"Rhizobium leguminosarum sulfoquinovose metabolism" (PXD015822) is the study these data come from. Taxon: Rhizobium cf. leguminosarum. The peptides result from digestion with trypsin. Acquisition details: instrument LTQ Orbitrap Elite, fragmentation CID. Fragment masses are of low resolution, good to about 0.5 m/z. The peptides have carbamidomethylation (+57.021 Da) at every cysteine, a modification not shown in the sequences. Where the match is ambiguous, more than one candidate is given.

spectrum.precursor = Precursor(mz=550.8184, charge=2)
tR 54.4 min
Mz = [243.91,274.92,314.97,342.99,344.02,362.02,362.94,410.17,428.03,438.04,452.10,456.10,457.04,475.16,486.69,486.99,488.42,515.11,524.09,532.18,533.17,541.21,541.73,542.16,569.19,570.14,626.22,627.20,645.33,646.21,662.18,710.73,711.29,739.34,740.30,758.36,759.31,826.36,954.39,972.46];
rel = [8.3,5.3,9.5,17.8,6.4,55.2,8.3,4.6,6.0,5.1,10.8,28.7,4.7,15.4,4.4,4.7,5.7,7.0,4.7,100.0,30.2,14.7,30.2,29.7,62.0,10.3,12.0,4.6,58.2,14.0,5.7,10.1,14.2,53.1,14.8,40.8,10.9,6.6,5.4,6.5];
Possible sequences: {"GADVILGLSQK": 0.99}
Elemental formula: C48H85N13O16 | Calculated monoisotopic mass: 1099.6237 Da | Mass error: -1.3 ppm | Share of listed intensity explained: 88% | Cleavages seen: 9 of 10 | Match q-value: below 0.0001 | Protein match: NADP-dependent malic enzyme (HLI17_08685, A0A7Y2R2Y2) | Observed mass: 1099.622 Da | Order taken from the database: G1-A2
Assigned peaks: 243.91 b3, 274.92 y2, 314.97 a4, 342.99 b4, 362.02 y3, 362.94 y3 isotope, 438.04 b5-H2O, 456.10 b5, 457.04 b5 isotope, 475.16 y4, 486.69 y9++, 515.11 y5-NH3, 532.18 y5, 533.17 y5 isotope, 541.21 a6, 541.73 p-H2O++, 569.19 b6, 570.14 b6 isotope, 626.22 b7, 645.33 y6, 646.21 y6 isotope, 711.29 a8, 739.34 b8, 740.30 b8 isotope, 758.36 y7, 759.31 y7 isotope, 826.36 b9, 954.39 b10, 972.46 y9